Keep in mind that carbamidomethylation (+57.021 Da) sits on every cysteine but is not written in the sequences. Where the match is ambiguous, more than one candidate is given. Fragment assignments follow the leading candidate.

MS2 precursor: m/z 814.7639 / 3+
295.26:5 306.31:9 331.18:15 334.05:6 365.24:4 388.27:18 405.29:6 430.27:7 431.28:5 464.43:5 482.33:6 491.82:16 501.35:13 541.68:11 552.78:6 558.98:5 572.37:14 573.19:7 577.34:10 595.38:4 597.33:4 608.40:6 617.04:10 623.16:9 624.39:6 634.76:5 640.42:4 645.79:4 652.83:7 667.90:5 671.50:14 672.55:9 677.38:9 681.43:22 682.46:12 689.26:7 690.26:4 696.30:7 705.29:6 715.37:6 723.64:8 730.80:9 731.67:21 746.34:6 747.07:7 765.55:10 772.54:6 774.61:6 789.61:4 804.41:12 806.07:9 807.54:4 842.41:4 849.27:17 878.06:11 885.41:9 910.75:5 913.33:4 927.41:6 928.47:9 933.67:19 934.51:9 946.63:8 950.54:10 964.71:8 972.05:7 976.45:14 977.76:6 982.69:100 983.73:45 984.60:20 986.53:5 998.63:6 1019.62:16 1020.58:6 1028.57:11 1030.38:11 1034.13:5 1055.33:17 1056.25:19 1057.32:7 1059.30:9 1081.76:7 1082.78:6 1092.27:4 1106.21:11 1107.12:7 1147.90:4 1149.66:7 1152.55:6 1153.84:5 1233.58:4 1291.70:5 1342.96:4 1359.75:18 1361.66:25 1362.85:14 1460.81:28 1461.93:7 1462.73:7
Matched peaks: 331.18 [y_3 +VGR], 388.27 [y_4 +G], 501.35 [y_5 +I], 572.37 [y_6 +A], 671.50 [y_7 +V], 772.54 [y_8 +T], 982.69 [y_10 +PL], 491.82 [y_10²⁺], 1081.76 [y_11 +V], 541.68 [y_11²⁺], 577.34 [y_12²⁺ +A], 849.27 [y_18²⁺], 746.34 [b_7], 645.79 [b_13²⁺], 1361.66 [b_14 +A], 681.43 [b_14²⁺], 1460.81 [b_15 +V], 730.80 [b_15²⁺], 1106.21 [b_23²⁺], 964.71 [y_10-H2O], 597.33 [b_6-H2O], 842.41 [b_9-H2O], 983.73 [y_10+i], 1082.78 [y_11+i], 1362.85 [b_14+i], 1461.93 [b_15+i]
Peptide matches:
1. EVVTDAMGGAMDLAVPLTVAIGVGR - 99%
Mods: none
Formula: C105H180N28O34S2
Intensity explained: 43%
Protein's organism: Cutibacterium granulosum

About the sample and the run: Organism of origin: Cutibacterium granulosum DSM 20700. Digestion enzyme: trypsin. Spectra from Orbitrap Fusion Lumos, fragmentation method CID. Expect fragment mass errors of up to 0.5 m/z.